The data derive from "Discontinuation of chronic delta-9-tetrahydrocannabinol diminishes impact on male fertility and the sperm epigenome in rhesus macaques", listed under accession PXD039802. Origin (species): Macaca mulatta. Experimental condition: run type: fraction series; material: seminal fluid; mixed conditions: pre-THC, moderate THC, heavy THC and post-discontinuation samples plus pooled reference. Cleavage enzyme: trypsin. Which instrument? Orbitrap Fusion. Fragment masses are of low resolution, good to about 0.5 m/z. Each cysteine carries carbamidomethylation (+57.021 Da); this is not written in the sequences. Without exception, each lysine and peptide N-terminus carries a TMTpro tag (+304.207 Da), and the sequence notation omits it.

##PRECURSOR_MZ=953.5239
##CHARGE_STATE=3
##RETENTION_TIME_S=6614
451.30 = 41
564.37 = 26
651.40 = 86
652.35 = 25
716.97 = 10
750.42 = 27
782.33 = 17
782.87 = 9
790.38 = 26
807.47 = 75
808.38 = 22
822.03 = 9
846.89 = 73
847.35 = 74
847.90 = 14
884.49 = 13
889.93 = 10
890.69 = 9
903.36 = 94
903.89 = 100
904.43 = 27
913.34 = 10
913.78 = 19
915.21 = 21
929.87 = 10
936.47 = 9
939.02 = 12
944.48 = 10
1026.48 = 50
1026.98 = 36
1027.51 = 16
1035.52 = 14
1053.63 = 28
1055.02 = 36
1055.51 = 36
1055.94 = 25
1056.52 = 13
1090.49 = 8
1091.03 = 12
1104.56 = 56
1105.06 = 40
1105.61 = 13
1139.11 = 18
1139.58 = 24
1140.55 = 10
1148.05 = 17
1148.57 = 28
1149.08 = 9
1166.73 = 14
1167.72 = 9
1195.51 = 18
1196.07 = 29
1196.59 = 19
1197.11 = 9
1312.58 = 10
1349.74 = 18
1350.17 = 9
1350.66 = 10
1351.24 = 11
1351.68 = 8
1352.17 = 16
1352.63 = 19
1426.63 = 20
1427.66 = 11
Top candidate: LGLSDMNLYDHELVFGVSLK
P(correct): 0.99
Next best: n/a
Modifications: only the fixed ones | Theoretical neutral mass: 2857.5545 Da | Error: -1.6 ppm | Explained intensity: 52% | Bonds covered: 12 of 19 | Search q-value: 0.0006 | Precursor neutral mass: 2857.550 Da | Residues whose order the peaks leave open: L1-D5, M6-N7, Y9-D10, V14-F15
Annotation: 451.30 [y1+], 564.37 [y2+], 651.40 [y3+], 750.42 [y4+], 807.47 [y5+], 1053.63 [y7+], 1166.73 [y8+], 716.97 [y10++], 790.38 [b5+], 1035.52 [b7+], 1148.57 [b8+], 1426.63 [b10+], 782.33 [b11++], 847.35 [b12++], 903.89 [b13++], 1026.48 [b15++], 1055.51 [b16++], 1104.56 [b17++], 1148.05 [b18++], 1139.11 [b18-H2O++], 652.35 [y3+ isotope], 808.38 [y5+ isotope], 1167.72 [y8+ isotope], 1427.66 [b10+ isotope]